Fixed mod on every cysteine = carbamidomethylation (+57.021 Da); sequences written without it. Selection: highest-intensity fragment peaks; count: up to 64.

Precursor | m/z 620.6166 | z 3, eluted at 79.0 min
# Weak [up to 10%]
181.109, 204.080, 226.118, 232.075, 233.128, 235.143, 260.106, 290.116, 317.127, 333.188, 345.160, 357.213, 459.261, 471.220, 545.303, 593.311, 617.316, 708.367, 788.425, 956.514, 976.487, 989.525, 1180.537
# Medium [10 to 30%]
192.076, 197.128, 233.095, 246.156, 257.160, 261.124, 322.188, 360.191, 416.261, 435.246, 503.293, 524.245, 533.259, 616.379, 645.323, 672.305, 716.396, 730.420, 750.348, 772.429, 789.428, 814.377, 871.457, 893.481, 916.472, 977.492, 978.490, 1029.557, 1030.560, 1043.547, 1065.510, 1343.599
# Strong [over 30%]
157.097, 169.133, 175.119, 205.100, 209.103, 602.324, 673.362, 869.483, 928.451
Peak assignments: a2 205.100 | y1 175.119 | y8 928.451 | y15^2 814.377 | y9 1065.510 | b2 233.095 | y11 1343.599 | y9^2 533.259 | y4 524.245 | y11^2 672.305 | y13^2 750.348 | y10 1180.537 | y6 708.367 | b3 290.116 | MGAG internal 317.127 | MGA internal 260.106
Assignment: TMGAGVYDHGYALGYER, probability 0.99
Molecular formula: C82H118N22O26S
Precursor mass error: -1.5 ppm
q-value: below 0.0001
From protein: Sarcosine oxidase, alpha subunit family (SPO2345, Q5LQY7)
Taxon: Ruegeria pomeroyi
Observed mass: 1858.828 Da
Order taken from the database: T1-M2, G5-V6, G10-Y11, A12-L13, G14-E16
Further peaks fit a co-eluting peptide: VKEPYVVSSPVAGELQR/3 at m/z 620.01, with b3 357.213 | y3 416.261 | y4 545.303 | y5 602.324 | y6 673.362 | b6 716.396 | y7 772.429 | y8 869.483 | y9 956.514 | b9 989.525 | y10 1043.547

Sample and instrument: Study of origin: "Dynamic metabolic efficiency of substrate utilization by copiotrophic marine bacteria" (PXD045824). The study's record names Alteromonas macleodii and Ruegeria pomeroyi DSS-3. Recorded for this sample: strain: DSS-3; material: cells; medium: acetate. The enzyme used for digestion was trypsin. Tandem mass spectra were obtained on Orbitrap Fusion.